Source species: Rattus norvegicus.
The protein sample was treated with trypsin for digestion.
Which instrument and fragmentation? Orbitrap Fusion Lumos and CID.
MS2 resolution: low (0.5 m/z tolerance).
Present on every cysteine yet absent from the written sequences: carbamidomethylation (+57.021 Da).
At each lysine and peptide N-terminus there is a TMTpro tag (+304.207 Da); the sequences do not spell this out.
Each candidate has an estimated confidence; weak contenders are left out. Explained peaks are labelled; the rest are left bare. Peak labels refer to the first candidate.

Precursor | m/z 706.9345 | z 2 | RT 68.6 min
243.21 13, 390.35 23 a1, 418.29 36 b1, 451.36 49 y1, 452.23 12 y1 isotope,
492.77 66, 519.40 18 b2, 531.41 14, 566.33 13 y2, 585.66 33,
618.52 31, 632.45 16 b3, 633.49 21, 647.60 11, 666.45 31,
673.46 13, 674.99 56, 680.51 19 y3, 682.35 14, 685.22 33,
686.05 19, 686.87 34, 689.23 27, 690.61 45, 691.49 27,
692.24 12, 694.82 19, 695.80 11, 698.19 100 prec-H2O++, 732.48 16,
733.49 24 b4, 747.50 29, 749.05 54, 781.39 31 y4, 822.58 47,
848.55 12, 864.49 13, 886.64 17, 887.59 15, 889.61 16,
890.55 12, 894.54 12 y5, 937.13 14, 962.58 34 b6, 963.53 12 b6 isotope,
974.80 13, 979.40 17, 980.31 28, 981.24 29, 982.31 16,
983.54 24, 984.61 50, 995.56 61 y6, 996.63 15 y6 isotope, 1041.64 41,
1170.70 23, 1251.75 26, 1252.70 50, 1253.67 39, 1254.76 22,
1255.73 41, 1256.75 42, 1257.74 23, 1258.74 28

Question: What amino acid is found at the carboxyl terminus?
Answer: Lysine, i.e. K.

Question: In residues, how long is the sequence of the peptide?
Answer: 7 residues long.

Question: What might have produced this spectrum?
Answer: ITITNDK, good

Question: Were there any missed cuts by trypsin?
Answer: Count: 0.